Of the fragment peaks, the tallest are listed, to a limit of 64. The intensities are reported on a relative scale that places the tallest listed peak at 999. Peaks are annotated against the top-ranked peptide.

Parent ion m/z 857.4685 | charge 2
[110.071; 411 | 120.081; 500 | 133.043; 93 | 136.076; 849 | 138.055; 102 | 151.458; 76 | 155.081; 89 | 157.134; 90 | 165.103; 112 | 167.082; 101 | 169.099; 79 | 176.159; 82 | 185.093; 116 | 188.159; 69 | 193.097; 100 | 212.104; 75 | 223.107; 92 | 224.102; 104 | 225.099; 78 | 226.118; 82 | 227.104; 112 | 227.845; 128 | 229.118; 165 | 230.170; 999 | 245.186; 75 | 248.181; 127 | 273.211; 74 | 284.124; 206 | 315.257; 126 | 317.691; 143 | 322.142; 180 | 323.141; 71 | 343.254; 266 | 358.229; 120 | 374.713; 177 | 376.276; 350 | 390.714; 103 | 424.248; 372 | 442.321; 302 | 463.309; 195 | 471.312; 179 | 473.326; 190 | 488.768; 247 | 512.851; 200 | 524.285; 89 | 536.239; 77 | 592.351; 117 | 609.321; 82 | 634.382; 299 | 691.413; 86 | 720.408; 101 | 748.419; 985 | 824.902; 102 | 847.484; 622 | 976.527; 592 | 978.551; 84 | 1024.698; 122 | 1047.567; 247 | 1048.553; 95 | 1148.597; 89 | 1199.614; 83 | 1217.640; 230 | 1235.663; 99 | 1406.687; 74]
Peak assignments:
ion	m/z
y2	245.19
b1	358.23
b2	471.31
b3	634.38
b4	748.42
b5	847.48
b6	976.53
b7	1047.57
b9-H2O	1217.64
SYA internal	322.14
imm(Y)	136.08
cleaved tag	230.17
Leading candidate: [TMT6plex]-QLYNVEATSYALL - 99%
Elemental formula: C76[13C]4H125N16[15N]O24; Calculated mass: 1712.9188 Da; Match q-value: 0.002; Protein's organism: Homo sapiens; Order taken from the database: T8-A11

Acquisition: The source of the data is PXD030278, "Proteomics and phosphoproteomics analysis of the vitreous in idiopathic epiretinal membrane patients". Sample organism: Homo sapiens. Experimental condition: material: vitreous humor. Proteolysis was carried out with trypsin. Precursors were fragmented using HCD; instrument: Orbitrap Exploris 480.